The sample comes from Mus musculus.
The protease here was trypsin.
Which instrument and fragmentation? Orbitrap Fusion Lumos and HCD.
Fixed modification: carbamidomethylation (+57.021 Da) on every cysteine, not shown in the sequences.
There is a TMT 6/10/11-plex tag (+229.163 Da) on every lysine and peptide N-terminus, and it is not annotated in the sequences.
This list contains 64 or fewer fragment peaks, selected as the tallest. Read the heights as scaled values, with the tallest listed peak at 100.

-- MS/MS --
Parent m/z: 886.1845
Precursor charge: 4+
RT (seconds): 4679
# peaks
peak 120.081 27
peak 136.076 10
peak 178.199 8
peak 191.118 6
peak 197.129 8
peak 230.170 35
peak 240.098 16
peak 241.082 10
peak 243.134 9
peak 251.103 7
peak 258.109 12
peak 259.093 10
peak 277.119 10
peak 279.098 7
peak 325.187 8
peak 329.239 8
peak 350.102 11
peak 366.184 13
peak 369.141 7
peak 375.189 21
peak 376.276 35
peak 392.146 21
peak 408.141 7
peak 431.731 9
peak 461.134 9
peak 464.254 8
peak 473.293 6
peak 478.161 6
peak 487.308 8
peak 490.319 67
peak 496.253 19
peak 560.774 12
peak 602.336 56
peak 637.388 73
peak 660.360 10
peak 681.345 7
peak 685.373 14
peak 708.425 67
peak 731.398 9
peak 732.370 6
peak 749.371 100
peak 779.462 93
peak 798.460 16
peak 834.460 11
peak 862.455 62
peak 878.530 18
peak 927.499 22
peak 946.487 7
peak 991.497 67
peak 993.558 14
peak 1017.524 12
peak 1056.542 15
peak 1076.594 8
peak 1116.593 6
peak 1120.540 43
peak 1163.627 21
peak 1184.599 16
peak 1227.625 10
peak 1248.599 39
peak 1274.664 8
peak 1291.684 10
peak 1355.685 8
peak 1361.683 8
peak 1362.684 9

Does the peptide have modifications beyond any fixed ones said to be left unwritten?
Yes. The peptide carries the following: oxidation on M5 and oxidation on M20.

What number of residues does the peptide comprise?
27 residues long.

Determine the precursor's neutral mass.
3540.709 Da, from (m/z − 1.00728) × 4.

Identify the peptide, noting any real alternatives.
1. VGTDM[+15.9949]LEEQITAFEDYVQSM[+15.9949]DVAAFNK (99%)

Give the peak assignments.
y1 at 376.276, y2 at 490.319, y3 at 637.388, y4 at 708.425, y5 at 779.462, y6 at 878.530, y7 at 993.558, y9 at 1227.625, y10 at 1355.685, b1 at 329.239, b3 at 487.308, b4 at 602.336, b5 at 749.371, b6 at 862.455, b7 at 991.497, b8 at 1120.540, b9 at 1248.599, b10 at 1361.683, y2-NH3 at 473.293, y8-CH4SO at 1076.594, y9-CH4SO at 1163.627, y10-CH4SO at 1291.684, b5-CH4SO at 685.373, b6-CH4SO at 798.460, b7-CH4SO at 927.499, b8-CH4SO at 1056.542, b9-CH4SO at 1184.599, a6 at 834.460, internal EQ-H2O at 240.098, internal EE-H2O at 241.082, internal LE at 243.134, internal DY-CO at 251.103, internal EQ at 258.109, internal EE at 259.093, internal FE at 277.119, internal DY at 279.098, internal SM[+15.9949]D at 350.102, internal FED at 392.146, internal EDY at 408.141, internal QSM[+15.9949]D at 478.161, imm. F at 120.081, imm. Y at 136.076, whole tag at 230.170, b10 iso1 at 1362.684

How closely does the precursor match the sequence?
Calculated m/z 886.1834 implies an error of +1.2 ppm.